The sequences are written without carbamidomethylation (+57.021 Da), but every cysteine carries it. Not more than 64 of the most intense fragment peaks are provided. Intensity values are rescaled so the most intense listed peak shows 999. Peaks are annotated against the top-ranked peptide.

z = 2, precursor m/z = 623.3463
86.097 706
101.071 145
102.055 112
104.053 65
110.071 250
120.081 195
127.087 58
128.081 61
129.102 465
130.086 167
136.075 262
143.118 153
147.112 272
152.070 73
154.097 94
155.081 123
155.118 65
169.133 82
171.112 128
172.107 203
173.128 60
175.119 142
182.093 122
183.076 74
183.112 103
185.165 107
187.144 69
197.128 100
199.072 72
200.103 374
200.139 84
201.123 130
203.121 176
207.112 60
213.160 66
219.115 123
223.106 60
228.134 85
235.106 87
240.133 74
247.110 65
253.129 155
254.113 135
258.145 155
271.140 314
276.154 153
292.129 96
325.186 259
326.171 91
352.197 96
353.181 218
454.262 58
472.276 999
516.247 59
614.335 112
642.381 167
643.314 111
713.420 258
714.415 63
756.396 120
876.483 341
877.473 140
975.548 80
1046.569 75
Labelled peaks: 147.112 y1, 276.154 y2, 472.276 y4, 642.381 y6, 713.420 y7, 876.483 y8, 975.548 y9, 200.103 b2, 271.140 b3, 129.102 y1-H2O, 130.086 y1-NH3, 258.145 y2-H2O, 454.262 y4-H2O, 182.093 b2-H2O, 183.076 b2-NH3, 253.129 b3-H2O, 254.113 b3-NH3, 352.197 b4-H2O, 353.181 b4-NH3, 516.247 b5-NH3, 643.314 b7-H2O, 756.396 b8-H2O, 101.071 a1, 172.107 a2, 614.335 parent-H2O++, 143.118 internal AV-CO, 169.133 internal PV-CO, 171.112 internal AV, 197.128 internal PV, 207.112 internal YA-CO, 235.106 internal YA, 292.129 internal YAG, 326.171 internal PVE, 86.097 imm(L/I), 102.055 imm(E), 136.075 imm(Y)
Interpretation: QAAVYAGIPVEK
Probability correct: 0.99
Elemental formula: C57H92N14O17; Theoretical neutral mass: 1244.6765 Da; Intensity explained: 71%; Cleavages seen: 8 of 11; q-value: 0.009; Protein: Acetyl-CoA acetyltransferase (HMP0721_1667, E6MHW2); Location: 74-85; Taxon: Pseudoramibacter alactolyticus; Residues whose order the peaks leave open: Q1-A2, G7-I8, P9-V10

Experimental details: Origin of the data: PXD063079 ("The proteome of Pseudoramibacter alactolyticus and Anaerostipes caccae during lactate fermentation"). The study's record names Anaerostipes caccae and Pseudoramibacter alactolyticus. Experimental condition: material: cells; time: mid-exponential phase. The proteins were cleaved with trypsin. MS2 spectra: HCD, acquired on Q Exactive.